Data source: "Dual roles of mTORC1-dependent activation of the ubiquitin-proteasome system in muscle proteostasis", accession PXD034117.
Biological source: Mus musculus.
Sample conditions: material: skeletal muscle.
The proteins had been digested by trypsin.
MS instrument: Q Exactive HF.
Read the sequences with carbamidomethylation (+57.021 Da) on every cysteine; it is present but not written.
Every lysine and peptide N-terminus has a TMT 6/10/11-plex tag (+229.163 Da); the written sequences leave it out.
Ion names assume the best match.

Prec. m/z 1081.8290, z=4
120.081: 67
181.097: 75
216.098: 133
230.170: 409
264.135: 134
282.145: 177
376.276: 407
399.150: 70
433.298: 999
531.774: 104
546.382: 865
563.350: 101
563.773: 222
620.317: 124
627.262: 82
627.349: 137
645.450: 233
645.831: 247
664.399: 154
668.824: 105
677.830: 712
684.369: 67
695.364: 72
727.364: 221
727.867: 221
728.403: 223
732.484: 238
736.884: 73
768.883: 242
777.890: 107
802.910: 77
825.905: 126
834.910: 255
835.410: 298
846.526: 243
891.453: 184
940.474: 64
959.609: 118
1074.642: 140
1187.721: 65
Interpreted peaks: y1 +K at 376.276 | y2 +G at 433.298 | y3 +L at 546.382 | y4 +V at 645.450 | y5 +S at 732.484 | y6 +N at 846.526 | y7 +L at 959.609 | y8 +D at 1074.642 | y9 +L at 1187.721 | b3 +M[+15.9949]IH at 627.349 | b4 +T at 728.403 | b6 +PD at 940.474 | b8++ +AD at 563.773 | b9++ +L at 620.317 | b10++ +D at 677.830 | b11++ +V at 727.364 | b12++ +T at 777.890 | b13++ +N at 834.910 | b14++ +I at 891.453 | b3-CH4SO at 563.350 | b4-CH4SO at 664.399 | b10-H2O++ at 668.824 | b12-H2O++ at 768.883 | b13-H2O++ at 825.905 | internal TN at 216.098 | internal PDAD at 399.150 | internal PDADLD at 627.262 | cleaved tag at 230.170 | b11++ isotope at 727.867 | b13++ isotope at 835.410
Sequence: M[+15.9949]IHTPDADLDVTNILQADEPTTLATNTLDLNSVLGK - very strong, 99%
Modifications: oxidation on M1 | Elemental formula: C181[13C]8H313N45[15N]2O65S | Cleavages seen: 19 of 35 | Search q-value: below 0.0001 | From protein: Aminoacyl tRNA synthase complex-interacting multifunctional protein 2 (Aimp2, Q8R010) | Organism: Mus musculus | Precursor neutral mass: 4323.287 Da | Order taken from the database: M1-H3, P5-D6, A7-D8, L15-T27